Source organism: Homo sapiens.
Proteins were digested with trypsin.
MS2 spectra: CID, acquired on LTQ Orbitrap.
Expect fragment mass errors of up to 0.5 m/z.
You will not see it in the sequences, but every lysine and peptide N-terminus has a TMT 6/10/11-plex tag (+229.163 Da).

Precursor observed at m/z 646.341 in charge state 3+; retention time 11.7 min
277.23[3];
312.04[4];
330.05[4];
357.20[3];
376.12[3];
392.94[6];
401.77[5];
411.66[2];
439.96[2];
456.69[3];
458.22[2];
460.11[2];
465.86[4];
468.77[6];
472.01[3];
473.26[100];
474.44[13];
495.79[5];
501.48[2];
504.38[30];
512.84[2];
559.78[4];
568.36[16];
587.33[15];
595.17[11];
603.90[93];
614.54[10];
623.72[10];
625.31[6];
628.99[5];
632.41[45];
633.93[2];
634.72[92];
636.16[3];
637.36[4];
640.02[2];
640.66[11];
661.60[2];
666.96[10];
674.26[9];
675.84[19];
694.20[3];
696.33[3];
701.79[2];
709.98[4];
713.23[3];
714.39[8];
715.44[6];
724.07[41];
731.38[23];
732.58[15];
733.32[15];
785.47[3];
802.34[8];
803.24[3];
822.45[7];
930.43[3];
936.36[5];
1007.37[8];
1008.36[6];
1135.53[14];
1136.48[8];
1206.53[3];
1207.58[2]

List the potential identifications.
TESFQNAQAGSNPK
Estimated confidence: 0.99

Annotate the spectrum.
y(6)++ 401.77 | b(2)+ 460.11 | y(7)++ 465.86 | y(2)+ 473.26 | y(2)+ iso1 474.44 | b(7)++ 504.38 | b(8)++ 568.36 | y(3)+ 587.33 | b(9)++ 603.90 | b(10)-H2O++ or b(10)-NH3++ 623.72 | b(10)++ 632.41 | p-H2O+++ 640.66 | b(11)-H2O++ 666.96 | y(4)+ 674.26 | b(11)++ 675.84 | b(4)+ 694.20 | y(5)-NH3+ 714.39 | b(12)-H2O++ 724.07 | y(5)+ 731.38 | b(12)++ 733.32 | y(6)-NH3+ 785.47 | y(6)+ 802.34 | y(6)+ iso1 803.24 | b(5)+ 822.45 | y(7)+ 930.43 | b(6)+ 936.36 | b(7)+ 1007.37 | b(7)+ iso1 1008.36 | b(8)+ 1135.53 | b(8)+ iso1 1136.48 | b(9)+ 1206.53 | b(9)+ iso1 1207.58

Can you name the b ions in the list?
b2, b4, b5, b6, b7, b8, b9, b10, b11 and b12.

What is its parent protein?
A-kinase anchor protein 1, mitochondrial (AKAP1, Q92667), residues 590 to 603.